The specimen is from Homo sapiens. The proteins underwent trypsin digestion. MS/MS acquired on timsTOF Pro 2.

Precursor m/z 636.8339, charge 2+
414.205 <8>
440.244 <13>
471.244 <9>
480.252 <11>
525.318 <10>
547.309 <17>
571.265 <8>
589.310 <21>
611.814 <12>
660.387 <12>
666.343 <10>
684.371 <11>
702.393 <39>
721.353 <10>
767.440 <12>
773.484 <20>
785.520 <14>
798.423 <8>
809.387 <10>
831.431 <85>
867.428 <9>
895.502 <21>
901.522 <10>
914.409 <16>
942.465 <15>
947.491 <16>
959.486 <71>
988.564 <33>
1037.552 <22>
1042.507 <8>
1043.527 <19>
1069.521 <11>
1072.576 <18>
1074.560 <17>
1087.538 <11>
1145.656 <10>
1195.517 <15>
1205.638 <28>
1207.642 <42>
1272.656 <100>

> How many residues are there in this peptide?
Residue count: 11.

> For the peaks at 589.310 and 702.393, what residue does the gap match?
That is a gap of 113.083, so it matches leucine or isoleucine (L/I) (residue mass 113.084).

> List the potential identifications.
AEIQELAM[+15.9949]VPR (confidence 99%)

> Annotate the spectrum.
- 589.310: y5
- 702.393: y6
- 831.431: y7
- 959.486: y8
- 480.252: y8^2
- 1072.576: y9
- 571.265: b5
- 767.440: y7-CH4SO
- 942.465: y8-NH3
- 471.244: y8-H2O^2
- 666.343: b6-H2O
- 1272.656: p

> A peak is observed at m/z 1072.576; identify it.
m/z: 1072.576 | Ion: y9 | Description: the last 9 residues (IQELAMVPR), charge 1+

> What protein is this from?
DNA-directed RNA polymerase II subunit RPB1 (POLR2A, P24928), residues 513 to 523.

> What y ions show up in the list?
y5, y6, y7, y8 and y9.